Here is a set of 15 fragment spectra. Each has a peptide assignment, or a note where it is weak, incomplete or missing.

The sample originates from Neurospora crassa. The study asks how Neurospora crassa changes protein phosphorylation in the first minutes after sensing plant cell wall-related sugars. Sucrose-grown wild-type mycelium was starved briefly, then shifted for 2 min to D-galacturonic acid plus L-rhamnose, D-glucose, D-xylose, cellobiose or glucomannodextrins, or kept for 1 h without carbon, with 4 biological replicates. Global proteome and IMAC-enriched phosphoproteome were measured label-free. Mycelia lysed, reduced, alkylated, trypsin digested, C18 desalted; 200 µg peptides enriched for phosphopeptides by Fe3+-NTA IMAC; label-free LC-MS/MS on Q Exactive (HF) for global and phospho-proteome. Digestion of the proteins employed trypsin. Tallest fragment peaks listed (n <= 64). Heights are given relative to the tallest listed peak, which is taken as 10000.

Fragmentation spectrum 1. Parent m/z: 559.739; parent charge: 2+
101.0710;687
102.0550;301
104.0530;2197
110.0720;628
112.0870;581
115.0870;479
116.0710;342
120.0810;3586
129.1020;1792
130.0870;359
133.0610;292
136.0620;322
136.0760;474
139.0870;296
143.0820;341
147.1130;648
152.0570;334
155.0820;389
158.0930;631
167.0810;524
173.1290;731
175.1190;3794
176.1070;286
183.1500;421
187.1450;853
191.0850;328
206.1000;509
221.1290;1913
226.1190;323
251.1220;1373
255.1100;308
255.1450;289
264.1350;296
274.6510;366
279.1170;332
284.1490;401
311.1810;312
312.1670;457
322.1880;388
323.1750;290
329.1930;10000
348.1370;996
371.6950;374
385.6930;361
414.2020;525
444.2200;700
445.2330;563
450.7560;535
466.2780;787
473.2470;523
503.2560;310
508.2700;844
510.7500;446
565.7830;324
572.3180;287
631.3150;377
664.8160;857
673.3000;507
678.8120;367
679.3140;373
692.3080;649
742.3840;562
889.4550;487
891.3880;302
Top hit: MFS[+79.9663]TKDPGR
Confidence in the match: fairly high
Lower-ranked matches: MFST[+79.9663]KDPGR (very low)
Same sequence; the site is what is uncertain.
PTMs: phosphorylation on S3
Chemical formula: C44H72N13O17PS
Intensity explained: 56%
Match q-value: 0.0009
Annotation for the leading candidate: 104.05 M immonium | 112.09 R-NH3 immonium | 120.08 F immonium | 155.08 internal PG | 158.09 y1-NH3 | 175.12 y1 | 251.12 a2 | 279.12 b2 | 311.18 y3-H2O | 312.17 y3-NH3 | 329.19 y3 | 348.14 b3-H3PO4 | 371.70 y7-H3PO4²⁺ | 444.22 y4 | 445.23 y8-H3PO4²⁺ | 510.75 precursor-H3PO4²⁺ | 572.32 y5 | 692.31 b6-H3PO4 | 742.38 y7-H3PO4 | 889.46 y8-H3PO4

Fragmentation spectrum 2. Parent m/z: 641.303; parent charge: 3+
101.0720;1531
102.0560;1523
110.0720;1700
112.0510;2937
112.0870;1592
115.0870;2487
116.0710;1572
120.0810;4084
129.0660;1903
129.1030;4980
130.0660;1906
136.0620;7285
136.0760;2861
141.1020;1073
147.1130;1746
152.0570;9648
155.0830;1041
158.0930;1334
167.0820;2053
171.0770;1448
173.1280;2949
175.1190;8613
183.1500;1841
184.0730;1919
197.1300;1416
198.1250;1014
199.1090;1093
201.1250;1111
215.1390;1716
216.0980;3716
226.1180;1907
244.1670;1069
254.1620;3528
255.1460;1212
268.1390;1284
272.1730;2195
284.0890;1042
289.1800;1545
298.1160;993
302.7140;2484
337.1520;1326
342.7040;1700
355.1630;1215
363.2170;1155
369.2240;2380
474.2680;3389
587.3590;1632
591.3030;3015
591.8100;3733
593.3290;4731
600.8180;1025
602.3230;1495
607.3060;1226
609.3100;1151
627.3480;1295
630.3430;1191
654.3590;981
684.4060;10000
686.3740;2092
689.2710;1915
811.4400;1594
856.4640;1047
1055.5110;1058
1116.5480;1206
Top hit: TNAS[+79.9663]PTKENNTPLGIER
Confidence in the match: medium
Lower-ranked matches: TNASPTKENNT[+79.9663]PLGIER (very low)
Same sequence; the site is what is uncertain.
Annotation for the leading candidate: 102.06 E immonium | 112.09 R-NH3 immonium | 158.09 y1-NH3 | 175.12 y1 | 216.10 b2 | 342.70 y6²⁺ | 474.27 y4 | 587.36 y5 | 684.41 y6 | 686.37 y12²⁺

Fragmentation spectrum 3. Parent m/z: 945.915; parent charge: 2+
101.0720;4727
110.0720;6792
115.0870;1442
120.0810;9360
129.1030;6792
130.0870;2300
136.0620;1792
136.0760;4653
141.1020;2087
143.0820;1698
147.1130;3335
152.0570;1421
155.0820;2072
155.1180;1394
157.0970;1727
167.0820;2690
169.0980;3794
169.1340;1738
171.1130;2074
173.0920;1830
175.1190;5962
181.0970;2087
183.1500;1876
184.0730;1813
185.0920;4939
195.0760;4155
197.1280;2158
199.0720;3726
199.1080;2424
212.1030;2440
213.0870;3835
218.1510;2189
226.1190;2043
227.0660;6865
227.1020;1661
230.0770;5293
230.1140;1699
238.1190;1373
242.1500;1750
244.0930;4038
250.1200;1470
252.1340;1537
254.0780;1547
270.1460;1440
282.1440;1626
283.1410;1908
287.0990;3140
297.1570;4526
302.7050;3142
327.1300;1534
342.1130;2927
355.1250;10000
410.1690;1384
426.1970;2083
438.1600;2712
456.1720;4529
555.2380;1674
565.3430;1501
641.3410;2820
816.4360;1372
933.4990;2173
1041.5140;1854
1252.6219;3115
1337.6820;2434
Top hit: [+42.0106]-S[+79.9663]DQTPAQEEFASFLAK
Confidence in the match: fairly high
Lower-ranked matches: none
PTMs: acetylation on the N-terminus and phosphorylation on S1
Chemical formula: C80H120N19O32P
Intensity explained: 35%
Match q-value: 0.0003
Annotation: 101.07 Q immonium | 120.08 F immonium | 129.10 y1-H2O | 130.09 y1-NH3 | 147.11 y1 | 218.15 y2 | 227.07 b2-H3PO4 | 252.13 internal TPA-H2O | 270.15 internal TPA | 297.16 internal PAQ | 355.13 b3-H3PO4 | 426.20 internal PAQE | 456.17 b4-H3PO4 | 565.34 y5 | 1041.51 y9 | 1337.68 y12

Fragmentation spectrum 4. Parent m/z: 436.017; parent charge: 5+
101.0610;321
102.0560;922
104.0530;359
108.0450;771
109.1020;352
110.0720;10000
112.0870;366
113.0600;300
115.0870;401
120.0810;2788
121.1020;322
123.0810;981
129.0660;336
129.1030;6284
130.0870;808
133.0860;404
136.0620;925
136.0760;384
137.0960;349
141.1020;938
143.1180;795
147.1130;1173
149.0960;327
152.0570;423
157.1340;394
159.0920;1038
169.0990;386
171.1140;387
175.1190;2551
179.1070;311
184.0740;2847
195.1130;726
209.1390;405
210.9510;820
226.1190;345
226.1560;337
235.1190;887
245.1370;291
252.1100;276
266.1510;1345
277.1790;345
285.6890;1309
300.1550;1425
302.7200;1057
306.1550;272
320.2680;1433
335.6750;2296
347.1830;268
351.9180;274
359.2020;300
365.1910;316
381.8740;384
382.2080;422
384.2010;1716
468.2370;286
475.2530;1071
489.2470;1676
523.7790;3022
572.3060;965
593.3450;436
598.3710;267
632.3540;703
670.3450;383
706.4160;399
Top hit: HNIPHAPPAPPS[+79.9663]VHERPSR
Confidence in the match: medium
Lower-ranked matches: HNIPHAPPAPPSVHERPS[+79.9663]R (very low)
Same sequence; the site is what is uncertain.
Annotation for the leading candidate: 102.06 E immonium | 110.07 H immonium | 112.09 R-NH3 immonium | 175.12 y1 | 252.11 b2 | 266.15 internal APP | 300.16 b5²⁺ | 306.16 internal PHA | 335.68 b6²⁺ | 347.18 b3-H2O | 359.20 y3 | 365.19 b3 | 382.21 y6-H2O²⁺ | 384.20 b7²⁺ | 468.24 b9²⁺ | 475.25 y8-H3PO4²⁺ | 523.78 y9-H3PO4²⁺ | 572.31 y10-H3PO4²⁺ | 670.35 b6

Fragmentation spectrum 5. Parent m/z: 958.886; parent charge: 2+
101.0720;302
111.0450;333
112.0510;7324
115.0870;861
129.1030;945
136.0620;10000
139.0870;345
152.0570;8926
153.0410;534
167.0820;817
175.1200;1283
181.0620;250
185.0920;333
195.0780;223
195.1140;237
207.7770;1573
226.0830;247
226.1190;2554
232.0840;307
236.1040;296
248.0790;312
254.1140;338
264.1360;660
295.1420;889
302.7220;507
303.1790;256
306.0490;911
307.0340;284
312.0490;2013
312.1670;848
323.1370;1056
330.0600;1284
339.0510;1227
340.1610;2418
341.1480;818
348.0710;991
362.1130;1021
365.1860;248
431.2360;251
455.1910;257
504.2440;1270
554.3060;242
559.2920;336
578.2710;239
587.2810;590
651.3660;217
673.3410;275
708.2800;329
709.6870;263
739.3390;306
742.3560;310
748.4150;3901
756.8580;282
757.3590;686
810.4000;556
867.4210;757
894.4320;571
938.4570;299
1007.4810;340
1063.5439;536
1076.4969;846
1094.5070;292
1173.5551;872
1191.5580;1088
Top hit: [+42.0106]-MDPQNPSS[+79.9663]AGHNQQQR
Confidence in the match: fairly high
Lower-ranked matches: [+42.0106]-MDPQNPS[+79.9663]SAGHNQQQR (very low)
Same sequence; the site is what is uncertain.
PTMs: acetylation on the N-terminus and phosphorylation on S8
Chemical formula: C72H114N27O31PS
Intensity explained: 10%
Annotation for the leading candidate: 101.07 Q immonium | 175.12 y1 | 303.18 y2 | 431.24 y3 | 504.24 y9-H3PO4²⁺ | 559.29 y4 | 673.34 y5 | 810.40 y6 | 867.42 y7 | 938.46 y8 | 1007.48 y9-H3PO4 | 1094.51 y10-H3PO4 | 1191.56 y11-H3PO4

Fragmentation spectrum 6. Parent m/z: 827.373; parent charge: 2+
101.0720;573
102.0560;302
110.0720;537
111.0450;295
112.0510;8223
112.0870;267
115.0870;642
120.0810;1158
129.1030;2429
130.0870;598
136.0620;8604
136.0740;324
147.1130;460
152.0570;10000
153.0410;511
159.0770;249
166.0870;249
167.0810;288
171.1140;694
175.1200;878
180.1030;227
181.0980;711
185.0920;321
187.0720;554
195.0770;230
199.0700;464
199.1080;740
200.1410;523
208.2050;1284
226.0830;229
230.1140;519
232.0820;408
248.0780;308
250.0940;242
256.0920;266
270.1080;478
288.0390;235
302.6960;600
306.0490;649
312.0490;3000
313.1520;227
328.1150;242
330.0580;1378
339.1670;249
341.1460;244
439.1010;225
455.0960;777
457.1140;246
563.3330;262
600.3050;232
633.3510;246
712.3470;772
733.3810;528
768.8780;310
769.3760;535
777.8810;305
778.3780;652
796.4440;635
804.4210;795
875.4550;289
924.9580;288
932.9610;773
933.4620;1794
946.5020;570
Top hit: AAPTS[+79.9663]AEAAASASAAAQK
Confidence in the match: low
Lower-ranked matches: AAPT[+79.9663]SAEAAASASAAAQK (very low)
Same sequence; the site is what is uncertain.
Annotation for the leading candidate: 101.07 Q immonium | 102.06 E immonium | 115.09 a2 | 129.10 y1-H2O | 130.09 y1-NH3 | 147.11 y1 | 733.38 y8 | 778.38 precursor-H3PO4²⁺ | 804.42 y9 | 875.46 y10 | 946.50 y11

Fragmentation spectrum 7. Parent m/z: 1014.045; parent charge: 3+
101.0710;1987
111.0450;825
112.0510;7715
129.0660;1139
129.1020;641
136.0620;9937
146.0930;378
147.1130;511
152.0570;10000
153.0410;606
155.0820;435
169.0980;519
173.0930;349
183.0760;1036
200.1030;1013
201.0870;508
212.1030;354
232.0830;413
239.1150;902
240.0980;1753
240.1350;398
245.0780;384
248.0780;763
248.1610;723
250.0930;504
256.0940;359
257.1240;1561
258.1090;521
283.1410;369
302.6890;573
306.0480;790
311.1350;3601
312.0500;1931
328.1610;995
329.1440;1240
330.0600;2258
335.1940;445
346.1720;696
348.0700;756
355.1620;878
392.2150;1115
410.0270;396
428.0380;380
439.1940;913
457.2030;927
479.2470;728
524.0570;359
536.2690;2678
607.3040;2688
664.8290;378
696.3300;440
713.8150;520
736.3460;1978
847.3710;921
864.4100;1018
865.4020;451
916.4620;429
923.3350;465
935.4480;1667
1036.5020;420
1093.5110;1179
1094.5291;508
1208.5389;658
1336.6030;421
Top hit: EAQQPAADES[+79.9663]GS[+79.9663]EDEGADGTAQEAGSGSTK
Confidence in the match: high
Lower-ranked matches: none
PTMs: phosphorylation on S10 and phosphorylation on S12
Chemical formula: C111H176N34O62P2
Intensity explained: 38%
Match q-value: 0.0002
Annotation: 101.07 Q immonium | 129.10 y1-H2O | 147.11 y1 | 173.09 a2 | 183.08 b2-H2O | 201.09 b2 | 240.14 internal PAA | 248.16 y2 | 258.11 internal AAD | 311.14 b3-H2O | 328.16 internal AQQ | 329.14 b3 | 335.19 y3 | 355.16 internal PAAD | 392.22 y4 | 439.19 b4-H2O | 457.20 b4 | 479.25 y5 | 536.27 y6 | 607.30 y7 | 696.33 b7 | 736.35 y8 | 847.37 y9-NH3 | 864.41 y9 | 935.45 y10 | 1036.50 y11 | 1093.51 y12 | 1208.54 y13 | 1336.60 y15

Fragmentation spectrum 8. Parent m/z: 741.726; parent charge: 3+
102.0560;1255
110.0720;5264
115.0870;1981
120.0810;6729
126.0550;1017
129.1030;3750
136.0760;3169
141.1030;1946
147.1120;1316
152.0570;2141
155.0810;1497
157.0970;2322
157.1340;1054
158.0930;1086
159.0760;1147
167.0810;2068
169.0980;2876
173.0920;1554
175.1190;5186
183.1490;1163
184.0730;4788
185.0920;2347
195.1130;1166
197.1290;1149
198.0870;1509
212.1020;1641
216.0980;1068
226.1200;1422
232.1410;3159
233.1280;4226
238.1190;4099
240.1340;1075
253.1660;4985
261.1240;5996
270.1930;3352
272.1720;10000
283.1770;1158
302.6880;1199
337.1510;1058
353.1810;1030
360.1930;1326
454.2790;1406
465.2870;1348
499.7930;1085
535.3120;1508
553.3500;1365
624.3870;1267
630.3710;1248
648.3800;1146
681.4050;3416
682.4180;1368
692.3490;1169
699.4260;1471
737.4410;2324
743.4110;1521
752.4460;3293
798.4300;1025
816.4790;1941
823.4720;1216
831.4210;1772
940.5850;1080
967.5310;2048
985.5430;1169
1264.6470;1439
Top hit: LRPPPSPALSAAGSAAGGLLS[+79.9663]PR
Confidence in the match: high
Lower-ranked matches: none
PTMs: phosphorylation on S21
Chemical formula: C94H160N29O31P
Intensity explained: 34%
Annotation: 158.09 y1-NH3 | 175.12 y1 | 198.09 internal AGS-H2O | 216.10 internal AGS | 253.17 b2-NH3 | 270.19 b2 | 272.17 y2 | 353.18 internal PSPA | 454.28 y4-H3PO4 | 465.29 b9²⁺ | 499.79 b10-H2O²⁺ | 535.31 b11-H2O²⁺ | 624.39 y6-H3PO4 | 630.37 b6-H2O | 648.38 b6 | 681.41 y7-H3PO4 | 752.45 y8-H3PO4 | 816.48 b8 | 823.47 y9-H3PO4 | 967.53 y11-H3PO4

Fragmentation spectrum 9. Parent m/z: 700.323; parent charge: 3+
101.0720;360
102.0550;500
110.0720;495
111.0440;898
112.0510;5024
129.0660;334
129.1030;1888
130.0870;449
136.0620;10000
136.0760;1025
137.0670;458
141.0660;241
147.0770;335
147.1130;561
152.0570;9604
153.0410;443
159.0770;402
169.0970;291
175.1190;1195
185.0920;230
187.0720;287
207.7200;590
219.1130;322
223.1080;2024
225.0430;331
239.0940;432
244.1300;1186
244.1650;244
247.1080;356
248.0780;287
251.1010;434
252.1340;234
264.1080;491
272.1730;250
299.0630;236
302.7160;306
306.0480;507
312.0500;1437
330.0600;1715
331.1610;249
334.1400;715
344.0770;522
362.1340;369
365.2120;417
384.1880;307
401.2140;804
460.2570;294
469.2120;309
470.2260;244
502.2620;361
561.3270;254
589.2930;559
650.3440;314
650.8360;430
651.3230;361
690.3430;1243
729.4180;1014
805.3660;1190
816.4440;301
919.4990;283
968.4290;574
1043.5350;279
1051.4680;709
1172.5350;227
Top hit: GEKKEEGAEGST[+79.9663]SPATEALK
Confidence in the match: very low
Lower-ranked matches: GEKKEEGAEGS[+79.9663]TSPATEALK (very low); GEKKEEGAEGSTS[+79.9663]PATEALK (very low)
Same sequence; the site is what is uncertain.
Annotation for the leading candidate: 102.06 E immonium | 129.10 y1-H2O | 130.09 y1-NH3 | 147.11 y1 | 159.08 a2 | 187.07 b2 | 365.21 y7²⁺ | 561.33 y5 | 729.42 y7 | 816.44 y8 | 1043.54 y11-H3PO4

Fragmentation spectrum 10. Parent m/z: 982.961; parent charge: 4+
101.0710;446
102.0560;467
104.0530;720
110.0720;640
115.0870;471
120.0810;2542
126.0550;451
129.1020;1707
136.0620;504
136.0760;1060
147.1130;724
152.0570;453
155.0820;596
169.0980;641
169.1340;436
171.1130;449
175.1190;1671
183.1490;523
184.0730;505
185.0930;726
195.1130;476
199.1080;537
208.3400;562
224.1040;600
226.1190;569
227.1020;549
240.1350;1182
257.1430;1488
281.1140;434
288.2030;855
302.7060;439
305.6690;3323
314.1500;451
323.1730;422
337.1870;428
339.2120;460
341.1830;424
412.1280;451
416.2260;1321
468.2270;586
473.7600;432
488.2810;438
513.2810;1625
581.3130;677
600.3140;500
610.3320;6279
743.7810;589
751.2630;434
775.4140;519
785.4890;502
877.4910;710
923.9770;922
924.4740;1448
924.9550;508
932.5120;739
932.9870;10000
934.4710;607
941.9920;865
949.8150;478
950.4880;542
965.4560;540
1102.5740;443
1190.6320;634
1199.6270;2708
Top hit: EKTPPPEDAAVNPLHQTLAYDATT[+79.9663]PFS[+79.9663]PGLPPPSGR
Confidence in the match: very low
Lower-ranked matches: EKT[+79.9663]PPPEDAAVNPLHQTLAYDATTPFS[+79.9663]PGLPPPSGR (very low); EKTPPPEDAAVNPLHQTLAYDAT[+79.9663]TPFS[+79.9663]PGLPPPSGR (very low); EKTPPPEDAAVNPLHQT[+79.9663]LAYDATTPFS[+79.9663]PGLPPPSGR (very low)
Same sequence; the site is what is uncertain.
Annotation for the leading candidate: 101.07 Q immonium | 102.06 a1 | 110.07 H immonium | 120.08 F immonium | 136.08 Y immonium | 175.12 y1 | 240.14 b2-H2O | 257.14 y5²⁺ | 305.67 y6²⁺ | 341.18 b3-H2O | 412.13 internal PFS[+79.9663] | 416.23 y4 | 473.76 y10-H3PO4²⁺ | 513.28 y5 | 610.33 y6 | 877.49 y9 | 965.46 b9 | 1190.63 y12-H3PO4

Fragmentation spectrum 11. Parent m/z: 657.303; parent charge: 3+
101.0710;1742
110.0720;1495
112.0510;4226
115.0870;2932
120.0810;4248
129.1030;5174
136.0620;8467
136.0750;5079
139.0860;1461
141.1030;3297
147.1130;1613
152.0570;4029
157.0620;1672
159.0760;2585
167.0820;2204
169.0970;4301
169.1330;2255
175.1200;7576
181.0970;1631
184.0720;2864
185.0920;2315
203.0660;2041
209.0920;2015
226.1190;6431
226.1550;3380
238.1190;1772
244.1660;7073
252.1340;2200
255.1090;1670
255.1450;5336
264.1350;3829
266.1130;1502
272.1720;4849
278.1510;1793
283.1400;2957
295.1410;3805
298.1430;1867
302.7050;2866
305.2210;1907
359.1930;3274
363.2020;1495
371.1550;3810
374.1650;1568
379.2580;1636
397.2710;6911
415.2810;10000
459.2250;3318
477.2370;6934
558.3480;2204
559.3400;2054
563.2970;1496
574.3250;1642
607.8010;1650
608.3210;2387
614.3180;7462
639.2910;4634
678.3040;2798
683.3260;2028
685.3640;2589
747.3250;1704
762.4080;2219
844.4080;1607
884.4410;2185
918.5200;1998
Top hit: S[+79.9663]NVPAGSGAASASASTSLAQR
Confidence in the match: low
Lower-ranked matches: SNVPAGSGAASAS[+79.9663]ASTSLAQR (very low); SNVPAGSGAAS[+79.9663]ASASTSLAQR (very low)
Same sequence; the site is what is uncertain.
Annotation for the leading candidate: 101.07 Q immonium | 175.12 y1 | 184.07 b2-H3PO4 | 283.14 b3-H3PO4 | 574.33 y5 | 762.41 y7

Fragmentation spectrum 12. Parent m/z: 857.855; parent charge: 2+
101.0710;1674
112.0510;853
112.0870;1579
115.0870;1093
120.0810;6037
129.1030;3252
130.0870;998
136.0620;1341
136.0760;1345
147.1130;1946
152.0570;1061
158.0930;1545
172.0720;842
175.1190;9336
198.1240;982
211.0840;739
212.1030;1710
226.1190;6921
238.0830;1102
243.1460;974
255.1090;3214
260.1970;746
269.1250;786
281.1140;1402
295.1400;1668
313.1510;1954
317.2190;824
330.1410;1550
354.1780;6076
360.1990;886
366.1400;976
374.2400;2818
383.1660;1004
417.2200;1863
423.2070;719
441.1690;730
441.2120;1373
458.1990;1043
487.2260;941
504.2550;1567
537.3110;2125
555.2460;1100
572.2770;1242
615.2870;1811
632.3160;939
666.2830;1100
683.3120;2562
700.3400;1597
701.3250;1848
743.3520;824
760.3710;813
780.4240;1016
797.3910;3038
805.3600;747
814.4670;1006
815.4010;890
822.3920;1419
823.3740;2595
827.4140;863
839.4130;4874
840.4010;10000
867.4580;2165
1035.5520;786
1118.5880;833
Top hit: NGT[+79.9663]QTS[+79.9663]VSSGVYGGLK
Confidence in the match: low
Lower-ranked matches: NGTQT[+79.9663]S[+79.9663]VSSGVYGGLK (very low); NGT[+79.9663]QT[+79.9663]SVSSGVYGGLK (very low)
Same sequence; the site is what is uncertain.
Annotation for the leading candidate: 101.07 Q immonium | 129.10 y1-H2O | 130.09 y1-NH3 | 136.08 Y immonium | 147.11 y1 | 172.07 b2 | 255.11 b3-H3PO4 | 260.20 y2 | 317.22 y3 | 374.24 y4 | 383.17 b4-H3PO4 | 780.42 y8 | 867.46 y9 | 1035.55 y11-H3PO4

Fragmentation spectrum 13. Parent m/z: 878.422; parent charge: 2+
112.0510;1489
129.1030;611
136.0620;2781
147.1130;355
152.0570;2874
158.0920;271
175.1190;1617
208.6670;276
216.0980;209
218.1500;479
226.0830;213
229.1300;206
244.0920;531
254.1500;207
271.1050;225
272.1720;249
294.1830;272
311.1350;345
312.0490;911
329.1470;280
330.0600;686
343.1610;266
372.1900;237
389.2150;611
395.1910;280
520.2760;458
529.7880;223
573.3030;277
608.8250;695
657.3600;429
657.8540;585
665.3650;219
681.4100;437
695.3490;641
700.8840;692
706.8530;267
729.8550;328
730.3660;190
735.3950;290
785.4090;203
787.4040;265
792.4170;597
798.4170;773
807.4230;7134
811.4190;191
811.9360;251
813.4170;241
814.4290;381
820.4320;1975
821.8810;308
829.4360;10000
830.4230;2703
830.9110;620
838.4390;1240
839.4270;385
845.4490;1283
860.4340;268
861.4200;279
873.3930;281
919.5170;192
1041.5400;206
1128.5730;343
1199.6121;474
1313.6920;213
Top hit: STS[+79.9663]AIASGRPGTSSAVAR
Confidence in the match: fairly high
Lower-ranked matches: S[+79.9663]TSAIASGRPGTSSAVAR (very low)
Same sequence; the site is what is uncertain.
PTMs: phosphorylation on S3
Chemical formula: C67H119N24O29P
Intensity explained: 34%
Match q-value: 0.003
Annotation for the leading candidate: 158.09 y1-NH3 | 175.12 y1 | 216.10 internal ASG | 229.13 y2-NH3 | 329.15 b4-H3PO4 | 343.16 internal PGTS | 529.79 y11²⁺ | 573.30 y12²⁺ | 608.83 y13²⁺ | 665.37 y14²⁺ | 700.88 y15²⁺ | 706.85 b16-H3PO4²⁺ | 735.40 y16-H3PO4²⁺ | 813.42 b9-H3PO4 | 829.44 precursor-H3PO4²⁺ | 845.45 y9 | 1041.54 y11-NH3 | 1128.57 y12-NH3 | 1199.61 y13-NH3

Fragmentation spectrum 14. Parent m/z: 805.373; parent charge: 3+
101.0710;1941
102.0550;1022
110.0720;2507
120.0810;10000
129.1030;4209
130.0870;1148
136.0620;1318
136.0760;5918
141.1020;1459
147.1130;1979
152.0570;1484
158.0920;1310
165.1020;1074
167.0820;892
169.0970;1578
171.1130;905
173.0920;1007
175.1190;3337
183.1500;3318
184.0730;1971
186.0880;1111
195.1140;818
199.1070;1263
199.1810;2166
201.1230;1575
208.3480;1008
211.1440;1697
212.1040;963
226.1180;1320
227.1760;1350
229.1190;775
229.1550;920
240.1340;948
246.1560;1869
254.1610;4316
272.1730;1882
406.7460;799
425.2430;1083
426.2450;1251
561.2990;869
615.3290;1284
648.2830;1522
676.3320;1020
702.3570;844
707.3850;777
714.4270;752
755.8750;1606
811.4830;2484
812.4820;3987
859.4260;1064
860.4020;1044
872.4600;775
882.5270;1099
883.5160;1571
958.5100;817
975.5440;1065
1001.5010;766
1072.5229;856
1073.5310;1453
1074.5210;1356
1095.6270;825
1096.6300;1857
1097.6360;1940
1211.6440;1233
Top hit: NAS[+79.9663]GGQGSSTIYPIEGLSPFSHK
Confidence in the match: very low
Lower-ranked matches: NASGGQGSSTIY[+79.9663]PIEGLSPFSHK (very low); NASGGQGSS[+79.9663]TIYPIEGLSPFSHK (very low); NASGGQGSST[+79.9663]IYPIEGLSPFSHK (very low)
Same sequence; the site is what is uncertain.
Annotation for the leading candidate: 101.07 Q immonium | 102.06 E immonium | 110.07 H immonium | 120.08 F immonium | 129.10 y1-H2O | 130.09 y1-NH3 | 136.08 Y immonium | 147.11 y1 | 158.09 a2 | 186.09 b2 | 615.33 y5 | 702.36 y6 | 872.46 y8 | 1001.50 y9 | 1211.64 y11

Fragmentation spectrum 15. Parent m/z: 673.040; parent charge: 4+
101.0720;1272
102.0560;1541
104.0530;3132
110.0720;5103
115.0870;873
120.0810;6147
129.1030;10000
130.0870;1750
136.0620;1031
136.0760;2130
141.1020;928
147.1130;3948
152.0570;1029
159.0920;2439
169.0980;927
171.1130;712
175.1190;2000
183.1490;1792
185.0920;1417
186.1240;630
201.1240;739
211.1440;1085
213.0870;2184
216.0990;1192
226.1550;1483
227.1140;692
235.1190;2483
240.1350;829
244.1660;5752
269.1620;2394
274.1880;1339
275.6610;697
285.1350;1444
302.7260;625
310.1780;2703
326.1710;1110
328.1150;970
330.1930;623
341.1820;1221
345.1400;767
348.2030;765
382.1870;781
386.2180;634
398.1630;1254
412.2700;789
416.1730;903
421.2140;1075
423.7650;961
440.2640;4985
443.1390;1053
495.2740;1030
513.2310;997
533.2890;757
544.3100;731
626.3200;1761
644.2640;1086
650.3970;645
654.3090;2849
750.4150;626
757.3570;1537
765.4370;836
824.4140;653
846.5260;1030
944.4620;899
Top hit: LPHFMMPDDDEKQS[+79.9663]NGLSQEYK
Confidence in the match: fairly high
Lower-ranked matches: none
PTMs: phosphorylation on S14
Chemical formula: C112H170N29O42PS2
Intensity explained: 52%
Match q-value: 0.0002
Annotation: 101.07 Q immonium | 102.06 E immonium | 104.05 M immonium | 110.07 H immonium | 120.08 F immonium | 129.10 y1-H2O | 130.09 y1-NH3 | 136.08 Y immonium | 147.11 y1 | 183.15 a2 | 211.14 b2 | 310.18 y2 | 328.12 internal PDD | 330.19 b3-H2O | 345.14 internal SQE | 348.20 b3 | 382.19 internal PHF | 416.17 internal HFM | 421.21 y3-H2O | 443.14 internal PDDD | 495.27 b4 | 513.23 internal PHFM | 626.32 b5 | 654.31 y5 | 757.36 b6 | 824.41 y7